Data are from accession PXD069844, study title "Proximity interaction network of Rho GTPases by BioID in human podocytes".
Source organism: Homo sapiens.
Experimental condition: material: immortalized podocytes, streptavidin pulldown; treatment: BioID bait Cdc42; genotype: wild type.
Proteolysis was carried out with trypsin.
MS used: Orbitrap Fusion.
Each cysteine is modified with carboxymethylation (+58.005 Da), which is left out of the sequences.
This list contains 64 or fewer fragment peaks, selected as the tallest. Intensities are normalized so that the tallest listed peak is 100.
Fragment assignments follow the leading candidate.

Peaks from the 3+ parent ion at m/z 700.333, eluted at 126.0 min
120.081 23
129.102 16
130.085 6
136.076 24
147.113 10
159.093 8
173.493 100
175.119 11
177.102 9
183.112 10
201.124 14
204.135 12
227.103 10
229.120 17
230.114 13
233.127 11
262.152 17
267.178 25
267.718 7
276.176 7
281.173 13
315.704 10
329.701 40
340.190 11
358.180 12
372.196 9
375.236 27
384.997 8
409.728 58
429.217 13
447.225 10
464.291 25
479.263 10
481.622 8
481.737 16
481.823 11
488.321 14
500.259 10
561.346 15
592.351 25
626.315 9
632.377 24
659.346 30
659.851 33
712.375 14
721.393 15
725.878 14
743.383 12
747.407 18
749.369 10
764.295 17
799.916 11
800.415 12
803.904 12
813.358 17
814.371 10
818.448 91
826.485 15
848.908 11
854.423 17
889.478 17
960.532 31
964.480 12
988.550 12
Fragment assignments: 120.081 -> immonium F; 129.102 -> y1-H2O; 130.085 -> y1-NH3; 136.076 -> immonium Y; 147.113 -> y1; 201.124 -> a2; 204.135 -> y2; 229.120 -> b2; 340.190 -> int PEL; 358.180 -> int PPY; 409.728 -> y7 2+; 429.217 -> int PPYA; 479.263 -> y4; 592.351 -> y5; 659.346 -> y12 2+; 659.851 -> y12 2+ isotope; 721.393 -> y6; 764.295 -> b7-H2O; 818.448 -> y7; 889.478 -> y8; 960.532 -> y9
Best hit: LDTFCGSPPYAAPELFQGK (high, 99%)
Theoretical neutral mass: 2097.9717 Da | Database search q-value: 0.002 | Order not shown by the fragments: L1-D2, T3-S7, P8-Y10, F16-Q17